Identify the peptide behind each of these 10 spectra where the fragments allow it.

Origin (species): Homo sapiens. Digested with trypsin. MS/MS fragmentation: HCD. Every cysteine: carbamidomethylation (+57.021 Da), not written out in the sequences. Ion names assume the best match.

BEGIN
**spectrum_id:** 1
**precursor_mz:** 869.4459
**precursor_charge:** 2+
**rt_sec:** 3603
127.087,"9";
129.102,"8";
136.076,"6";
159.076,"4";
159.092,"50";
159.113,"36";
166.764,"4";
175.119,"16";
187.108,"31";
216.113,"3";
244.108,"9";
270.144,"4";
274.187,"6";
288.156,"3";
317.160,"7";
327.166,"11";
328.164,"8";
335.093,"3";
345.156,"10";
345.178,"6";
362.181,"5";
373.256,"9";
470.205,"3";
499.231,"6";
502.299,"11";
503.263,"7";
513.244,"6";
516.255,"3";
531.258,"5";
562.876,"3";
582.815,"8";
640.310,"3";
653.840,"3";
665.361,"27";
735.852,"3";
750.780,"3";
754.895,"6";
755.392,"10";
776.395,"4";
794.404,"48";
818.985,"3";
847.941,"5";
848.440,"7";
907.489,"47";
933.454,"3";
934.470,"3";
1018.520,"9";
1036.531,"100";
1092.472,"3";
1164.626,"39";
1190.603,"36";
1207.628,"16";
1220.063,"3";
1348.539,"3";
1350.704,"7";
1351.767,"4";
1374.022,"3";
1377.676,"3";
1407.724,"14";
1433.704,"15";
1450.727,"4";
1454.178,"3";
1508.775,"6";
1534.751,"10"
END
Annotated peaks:
175.119: y1 +R
274.187: y2 +V
373.256: y3 +V
502.299: y4 +E
665.361: y5 +Y
794.404: y6 +E
907.489: y7 +I
1036.531: y8 +E
1207.628: y9 +K(+43.01)
1450.727: y11 +GW
776.395: y12²⁺ +T
187.108: b2 +SV
288.156: b3 +T
345.178: b4 +G
531.258: b5 +W
1018.520: y8-H2O
1190.603: y9-NH3
1433.704: y11-NH3
1534.751: y12-NH3
270.144: b3-H2O
327.166: b4-H2O
513.244: b5-H2O
159.113: a2
503.263: a5
159.076: int TG
216.113: int GW-CO
244.108: int GW
345.156: int TGW
516.255: int TGWK(+43.01)
136.076: Y immonium
159.092: W immonium
Peptide matches:
* SVTGWK(+43.01)EIEYEVVR | almost certain
Monoisotopic mass: 1736.8733 Da
Cleavages seen: 12 of 13

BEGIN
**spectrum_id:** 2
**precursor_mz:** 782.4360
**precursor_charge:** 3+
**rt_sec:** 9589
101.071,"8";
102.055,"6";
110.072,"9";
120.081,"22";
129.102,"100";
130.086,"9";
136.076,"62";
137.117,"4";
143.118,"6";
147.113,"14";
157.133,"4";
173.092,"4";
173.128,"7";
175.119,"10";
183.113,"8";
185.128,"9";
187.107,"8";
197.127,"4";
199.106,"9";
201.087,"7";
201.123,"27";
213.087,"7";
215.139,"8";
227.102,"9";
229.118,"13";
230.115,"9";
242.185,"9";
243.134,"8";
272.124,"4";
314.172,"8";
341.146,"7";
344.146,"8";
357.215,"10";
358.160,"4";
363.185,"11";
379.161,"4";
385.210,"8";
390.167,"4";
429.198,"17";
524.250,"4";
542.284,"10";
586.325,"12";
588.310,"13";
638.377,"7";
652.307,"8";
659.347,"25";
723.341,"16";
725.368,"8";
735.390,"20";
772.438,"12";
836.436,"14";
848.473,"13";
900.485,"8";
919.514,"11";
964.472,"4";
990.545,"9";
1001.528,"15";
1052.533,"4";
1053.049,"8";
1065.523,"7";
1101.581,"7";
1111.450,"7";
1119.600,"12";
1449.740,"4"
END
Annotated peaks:
147.113: y1 +K
363.185: y3 +SE
735.390: y7
848.473: y8 +L
919.514: y9 +A
990.545: y10 +A
1119.600: y11 +E
1449.740: y14 +N(+0.98)SK
725.368: y14²⁺
242.185: b2 +LK
357.215: b3 +D
129.102: y1-H2O
130.086: y1-NH3
173.092: y3-H2O²⁺
1101.581: y11-H2O
659.347: y13-NH3²⁺
272.124: int EAA
314.172: int LEA
358.160: int DLE
385.210: int EAAL
429.198: int DLEA
102.055: E immonium
Peptide matches:
* LKDLEALLN(+0.98)SKEAALSTALSEK | highly likely
Monoisotopic mass: 2344.2737 Da
Cleavages seen: 10 of 21

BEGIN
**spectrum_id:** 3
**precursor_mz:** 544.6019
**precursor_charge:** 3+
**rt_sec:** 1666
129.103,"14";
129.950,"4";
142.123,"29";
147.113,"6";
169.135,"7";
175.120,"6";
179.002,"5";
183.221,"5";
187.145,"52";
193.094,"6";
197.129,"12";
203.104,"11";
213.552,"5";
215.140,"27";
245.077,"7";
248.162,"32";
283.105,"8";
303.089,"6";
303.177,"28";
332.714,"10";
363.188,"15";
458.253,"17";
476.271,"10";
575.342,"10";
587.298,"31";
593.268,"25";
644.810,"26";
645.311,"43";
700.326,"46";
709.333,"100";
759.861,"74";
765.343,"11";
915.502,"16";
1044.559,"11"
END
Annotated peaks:
175.120: y1 +R
303.177: y2 +Q
915.502: y8
458.253: y8²⁺
1044.559: y9 +E
587.298: y10²⁺ +E
644.810: y11²⁺ +D
709.333: y12²⁺ +E
759.861: y13²⁺ +T
215.140: b2 +LT
700.326: y12-H2O²⁺
197.129: b2-H2O
187.145: a2
245.077: int ED
Peptide matches:
* LTEDEEGNAKLQ(+0.98)QR | about even
* LTEDEEGN(+0.98)AKLQQR | about even
Same sequence; the site is what is uncertain.

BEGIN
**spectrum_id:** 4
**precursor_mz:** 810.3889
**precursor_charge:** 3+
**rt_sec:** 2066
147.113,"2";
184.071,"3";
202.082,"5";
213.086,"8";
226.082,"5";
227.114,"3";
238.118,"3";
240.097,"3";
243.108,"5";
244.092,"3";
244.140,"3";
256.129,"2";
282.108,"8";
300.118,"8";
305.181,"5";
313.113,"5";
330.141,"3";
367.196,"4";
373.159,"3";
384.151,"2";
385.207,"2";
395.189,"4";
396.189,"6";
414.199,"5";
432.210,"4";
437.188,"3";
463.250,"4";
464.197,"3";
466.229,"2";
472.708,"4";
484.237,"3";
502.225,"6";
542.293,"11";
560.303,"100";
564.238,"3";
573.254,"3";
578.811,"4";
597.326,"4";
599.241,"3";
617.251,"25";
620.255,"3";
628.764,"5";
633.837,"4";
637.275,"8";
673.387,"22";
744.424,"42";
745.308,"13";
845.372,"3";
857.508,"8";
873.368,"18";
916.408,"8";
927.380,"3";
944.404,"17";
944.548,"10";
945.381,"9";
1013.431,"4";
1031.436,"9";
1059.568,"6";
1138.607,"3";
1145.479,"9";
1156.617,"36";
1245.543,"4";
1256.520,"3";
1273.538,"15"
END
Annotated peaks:
147.113: y1 +K
305.181: y3 +SA
463.250: y5 +GT
560.303: y6 +P
673.387: y7 +L
744.424: y8 +A
857.508: y9 +I
944.548: y10 +S
1059.568: y11 +N(+0.98)
1156.617: y12 +P
578.811: y12²⁺
244.140: b2 +SR
502.225: b4 +EE
617.251: b5 +D
745.308: b6 +Q
373.159: b6²⁺
873.368: b7 +Q
437.188: b7²⁺
944.404: b8 +A
472.708: b8²⁺
1031.436: b9 +S
1145.479: b10 +N
1273.538: b11 +Q
637.275: b11²⁺
542.293: y6-H2O
1138.607: y12-H2O
633.837: y13-H2O²⁺
227.114: b2-NH3
599.241: b5-H2O
927.380: b8-NH3
464.197: b8-NH3²⁺
1013.431: b9-H2O
564.238: b10-H2O²⁺
1256.520: b11-NH3
628.764: b11-NH3²⁺
845.372: a7
916.408: a8
1245.543: a11
184.071: int SN-H2O
202.082: int SN
213.086: int PN(+0.98)
238.118: int PGT-H2O
243.108: int NQ
244.092: int DQ
256.129: int PGT
282.108: int PN(+0.98)S-H2O
300.118: int PN(+0.98)S
330.141: int SNQ
414.199: int PGTSA
484.237: int PN(+0.98)SIA
597.326: int PN(+0.98)SIAL
Peptide matches:
* SREEDQQASNQPN(+0.98)SIALPGTSAK | almost certain
Monoisotopic mass: 2428.1466 Da
Cleavages seen: 18 of 22

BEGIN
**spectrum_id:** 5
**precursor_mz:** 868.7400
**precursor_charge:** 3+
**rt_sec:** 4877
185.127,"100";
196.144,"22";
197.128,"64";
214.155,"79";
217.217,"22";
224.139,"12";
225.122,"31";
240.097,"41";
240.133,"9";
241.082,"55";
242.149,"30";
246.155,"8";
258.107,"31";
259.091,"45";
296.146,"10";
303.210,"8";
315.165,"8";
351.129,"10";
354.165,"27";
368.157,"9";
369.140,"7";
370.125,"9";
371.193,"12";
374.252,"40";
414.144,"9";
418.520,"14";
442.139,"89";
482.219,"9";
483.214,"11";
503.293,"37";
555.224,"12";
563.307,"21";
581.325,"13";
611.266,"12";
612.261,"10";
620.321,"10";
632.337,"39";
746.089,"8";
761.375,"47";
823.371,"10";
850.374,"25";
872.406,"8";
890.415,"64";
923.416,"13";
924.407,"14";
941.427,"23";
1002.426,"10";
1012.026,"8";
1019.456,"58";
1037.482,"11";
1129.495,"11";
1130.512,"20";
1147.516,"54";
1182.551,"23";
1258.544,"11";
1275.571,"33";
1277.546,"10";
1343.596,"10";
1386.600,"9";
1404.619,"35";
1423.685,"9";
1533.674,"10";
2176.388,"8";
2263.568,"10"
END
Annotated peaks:
303.210: y2 +RK
374.252: y3 +A
503.293: y4 +E
632.337: y5 +E
761.375: y6 +E
890.415: y7 +E
1019.456: y8 +E
1147.516: y9 +Q
1275.571: y10 +Q
1404.619: y11 +E
823.371: y13²⁺ +LQ
242.149: b2 +QL
371.193: b3 +E
872.406: y7-H2O
1002.426: y8-NH3
1129.495: y9-H2O
1130.512: y9-NH3
1258.544: y10-NH3
1386.600: y11-H2O
224.139: b2-H2O
225.122: b2-NH3
354.165: b3-NH3
482.219: b4-H2O
483.214: b4-NH3
611.266: b5-H2O
612.261: b5-NH3
941.427: b8-NH3
1182.551: b10-NH3
214.155: a2
240.097: int QE-H2O
241.082: int EE-H2O
258.107: int QE
259.091: int EE
315.165: int NSL
Peptide matches:
* QLEEEKNSLQEQQEEEEEARK selected as M+1 | more likely than not

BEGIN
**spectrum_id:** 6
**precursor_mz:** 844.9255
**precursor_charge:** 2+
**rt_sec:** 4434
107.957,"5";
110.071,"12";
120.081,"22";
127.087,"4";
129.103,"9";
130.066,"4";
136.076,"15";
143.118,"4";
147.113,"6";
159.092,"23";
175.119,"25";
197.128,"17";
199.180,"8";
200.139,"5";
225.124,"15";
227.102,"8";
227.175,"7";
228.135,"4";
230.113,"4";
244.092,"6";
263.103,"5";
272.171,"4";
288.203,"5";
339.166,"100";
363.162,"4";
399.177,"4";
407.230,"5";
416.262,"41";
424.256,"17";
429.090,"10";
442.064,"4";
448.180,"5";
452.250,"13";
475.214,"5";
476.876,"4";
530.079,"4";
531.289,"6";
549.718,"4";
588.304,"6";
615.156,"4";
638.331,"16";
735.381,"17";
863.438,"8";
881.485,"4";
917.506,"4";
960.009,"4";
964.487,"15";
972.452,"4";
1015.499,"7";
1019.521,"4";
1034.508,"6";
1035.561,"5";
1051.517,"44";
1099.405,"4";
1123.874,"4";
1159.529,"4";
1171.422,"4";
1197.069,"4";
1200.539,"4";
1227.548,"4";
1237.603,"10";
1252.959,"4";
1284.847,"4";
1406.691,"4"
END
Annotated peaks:
175.119: y1 +R
288.203: y2 +L
416.262: y4 +AG
531.289: y5 +D
735.381: y7 +FG
863.438: y8 +Q
964.487: y9 +T
1051.517: y10 +S
1237.603: y11 +W
225.124: b2 +(-17.03)-QL
339.166: b3 +N
452.250: b4 +L
638.331: b5 +W
197.128: a2
424.256: a4
200.139: int LN-CO
228.135: int LN
230.113: int TQ
244.092: int GDA
448.180: int QFGD
120.081: F immonium
159.092: W immonium
Peptide matches:
* (-17.03)-QLNLWSTQFGDAGLR | almost certain
Monoisotopic mass: 1687.8318 Da
Cleavages seen: 11 of 14

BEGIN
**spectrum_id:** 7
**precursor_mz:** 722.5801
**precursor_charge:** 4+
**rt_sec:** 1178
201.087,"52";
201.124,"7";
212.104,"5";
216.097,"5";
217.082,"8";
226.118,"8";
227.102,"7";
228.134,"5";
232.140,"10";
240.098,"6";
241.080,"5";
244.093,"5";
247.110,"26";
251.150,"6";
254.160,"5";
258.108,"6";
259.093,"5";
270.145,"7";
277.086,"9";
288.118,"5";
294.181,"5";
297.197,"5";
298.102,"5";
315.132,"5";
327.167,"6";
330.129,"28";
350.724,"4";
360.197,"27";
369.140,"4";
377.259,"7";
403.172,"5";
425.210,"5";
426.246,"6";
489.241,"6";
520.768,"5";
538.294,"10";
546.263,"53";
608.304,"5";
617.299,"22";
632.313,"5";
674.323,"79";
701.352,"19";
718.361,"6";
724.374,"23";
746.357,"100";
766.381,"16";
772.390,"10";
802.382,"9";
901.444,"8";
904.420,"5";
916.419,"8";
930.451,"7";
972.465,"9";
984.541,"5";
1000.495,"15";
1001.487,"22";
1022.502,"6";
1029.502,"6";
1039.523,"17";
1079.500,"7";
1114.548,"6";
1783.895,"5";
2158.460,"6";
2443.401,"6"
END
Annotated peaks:
232.140: y2 +GR
360.197: y3 +Q
489.241: y4 +E
546.263: y5 +G
617.299: y6 +A
674.323: y7 +G
802.382: y8 +Q
916.419: y9 +N
254.160: b2 +RP
632.313: b5 +QYS
746.357: b6 +N
1039.523: b9 +PPV
1022.502: b9-NH3
718.361: a6
212.104: int NP
226.118: int PQ
228.134: int VQ
240.098: int EQ-H2O
244.093: int GAD
247.110: int VM(+15.99)
258.108: int EQ
277.086: int M(+15.99)E
294.181: int PPV
608.304: int PPVQGE
Peptide matches:
* RPQYSNPPVQGEVM(+15.99)EGADNQGAGEQGR | highly likely
Monoisotopic mass: 2886.2951 Da
Cleavages seen: 12 of 26

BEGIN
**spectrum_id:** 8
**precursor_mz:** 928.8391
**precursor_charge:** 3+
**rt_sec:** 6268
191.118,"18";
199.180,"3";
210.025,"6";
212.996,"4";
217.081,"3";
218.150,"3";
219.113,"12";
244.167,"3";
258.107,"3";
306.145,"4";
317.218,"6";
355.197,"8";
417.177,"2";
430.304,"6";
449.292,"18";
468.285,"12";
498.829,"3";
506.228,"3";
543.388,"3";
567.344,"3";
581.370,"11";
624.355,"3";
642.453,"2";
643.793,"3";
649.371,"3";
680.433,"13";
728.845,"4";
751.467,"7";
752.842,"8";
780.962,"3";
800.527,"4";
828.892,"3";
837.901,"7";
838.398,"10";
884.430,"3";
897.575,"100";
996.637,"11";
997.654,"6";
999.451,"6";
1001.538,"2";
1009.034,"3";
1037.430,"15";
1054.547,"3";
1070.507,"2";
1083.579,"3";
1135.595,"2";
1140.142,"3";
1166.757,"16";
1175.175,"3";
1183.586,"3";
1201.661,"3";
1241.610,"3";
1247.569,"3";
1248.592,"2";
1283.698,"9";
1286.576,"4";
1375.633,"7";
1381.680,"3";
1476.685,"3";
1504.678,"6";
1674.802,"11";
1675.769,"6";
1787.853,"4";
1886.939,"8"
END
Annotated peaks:
218.150: y2 +AK
317.218: y3 +V
430.304: y4 +I
543.388: y5 +L
642.453: y6 +V
800.527: y8 +SA
897.575: y9 +P
449.292: y9²⁺
996.637: y10 +V
498.829: y10²⁺
1166.757: y12 +GL
1175.175: y22²⁺
219.113: b2 +AF
306.145: b3 +S
506.228: b5 +EA
1037.430: b9
1247.569: b11 +PL
1375.633: b12 +Q
1504.678: b13 +E
752.842: b13²⁺
1674.802: b15 +LG
837.901: b15²⁺
1787.853: b16 +L
1886.939: b17 +V
1283.698: b24²⁺
417.177: b4-H2O
828.892: b15-H2O²⁺
191.118: a2
1476.685: a13
217.081: int SE
258.107: int QE
355.197: int VPSA
468.285: int PSAVL
581.370: int PSAVLI
838.398: b15²⁺ 13C
Peptide matches:
* AFSEADMERPLQELGLVPSAVLIVAK selected as M+1 | highly likely
Monoisotopic mass: 2782.4939 Da
Cleavages seen: 18 of 25

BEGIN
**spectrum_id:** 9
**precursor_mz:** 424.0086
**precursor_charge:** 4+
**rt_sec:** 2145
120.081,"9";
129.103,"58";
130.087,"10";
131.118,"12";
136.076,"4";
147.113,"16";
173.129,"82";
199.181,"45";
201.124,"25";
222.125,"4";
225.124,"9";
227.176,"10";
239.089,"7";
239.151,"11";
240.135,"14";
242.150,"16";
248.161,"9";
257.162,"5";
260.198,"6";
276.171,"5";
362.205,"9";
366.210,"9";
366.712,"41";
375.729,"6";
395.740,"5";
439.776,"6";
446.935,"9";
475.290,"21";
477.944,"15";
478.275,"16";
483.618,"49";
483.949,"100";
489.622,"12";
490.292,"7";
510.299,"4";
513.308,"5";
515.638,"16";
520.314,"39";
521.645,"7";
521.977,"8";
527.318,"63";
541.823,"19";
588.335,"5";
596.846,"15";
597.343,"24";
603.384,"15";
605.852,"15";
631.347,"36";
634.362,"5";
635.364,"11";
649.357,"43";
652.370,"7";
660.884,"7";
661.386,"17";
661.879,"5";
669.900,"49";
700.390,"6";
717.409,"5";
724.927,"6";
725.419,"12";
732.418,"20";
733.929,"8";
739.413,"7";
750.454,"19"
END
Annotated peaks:
147.113: y1 +K
248.161: y2 +T
362.205: y3 +N
475.290: y4 +L
603.384: y5 +K
750.454: y6 +F
375.729: y6²⁺
439.776: y7²⁺ +K
513.308: y8²⁺ +F
541.823: y9²⁺ +G
605.852: y10²⁺ +Q
669.900: y11²⁺ +K
446.935: y11³⁺
733.929: y12²⁺ +Q
489.622: y12³⁺
527.318: y13³⁺ +L
395.740: y13⁴⁺
227.176: b2 +IL
129.103: y1-H2O
130.087: y1-NH3
596.846: y10-H2O²⁺
597.343: y10-NH3²⁺
661.386: y11-NH3²⁺
724.927: y12-H2O²⁺
725.419: y12-NH3²⁺
199.181: a2
120.081: F immonium
Peptide matches:
* ILQKQGFKFKLNTK | almost certain
Monoisotopic mass: 1692.0087 Da
Cleavages seen: 13 of 13

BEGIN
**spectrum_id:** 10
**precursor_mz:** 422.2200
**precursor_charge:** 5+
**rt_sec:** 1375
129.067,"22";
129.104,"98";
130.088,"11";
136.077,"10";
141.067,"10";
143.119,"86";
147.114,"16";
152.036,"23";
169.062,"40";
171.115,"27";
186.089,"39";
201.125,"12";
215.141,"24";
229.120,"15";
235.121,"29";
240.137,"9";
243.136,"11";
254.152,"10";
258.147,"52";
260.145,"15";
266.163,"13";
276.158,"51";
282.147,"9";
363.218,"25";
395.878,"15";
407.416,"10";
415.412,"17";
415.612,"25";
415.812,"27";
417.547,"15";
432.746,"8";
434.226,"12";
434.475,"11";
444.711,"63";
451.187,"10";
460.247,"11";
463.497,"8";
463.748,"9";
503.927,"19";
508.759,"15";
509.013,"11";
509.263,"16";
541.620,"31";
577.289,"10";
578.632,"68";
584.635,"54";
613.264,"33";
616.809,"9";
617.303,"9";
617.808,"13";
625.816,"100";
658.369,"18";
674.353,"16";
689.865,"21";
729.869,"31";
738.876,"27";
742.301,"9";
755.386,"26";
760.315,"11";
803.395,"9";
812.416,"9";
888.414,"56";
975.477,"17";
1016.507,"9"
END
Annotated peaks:
147.114: y1 +K
276.158: y2 +E
888.414: y7
444.711: y7²⁺
1016.507: y8 +K
508.759: y8²⁺
577.289: y9²⁺ +H
625.816: y10²⁺ +P
417.547: y10³⁺
689.865: y11²⁺ +K
460.247: y11³⁺
755.386: y12²⁺ +M
503.927: y12³⁺
541.620: y13³⁺ +L
584.635: y14³⁺ +E
186.089: b2 +GQ
129.104: y1-H2O
130.088: y1-NH3
258.147: y2-H2O
616.809: y10-H2O²⁺
617.303: y10-NH3²⁺
169.062: b2-NH3
143.119: int AV-CO
171.115: int AV
201.125: int VE-CO
215.141: int EL-CO
229.120: int VE
235.121: int PH
243.136: int EL
260.145: int MK
266.163: int HK
363.218: int KPH
613.264: int PDRED
509.263: y8²⁺ 13C
617.808: y10-NH3²⁺ 13C
Peptide matches:
* GQAVELMKPHKPDREDEK | almost certain
Monoisotopic mass: 2106.0528 Da
Cleavages seen: 11 of 17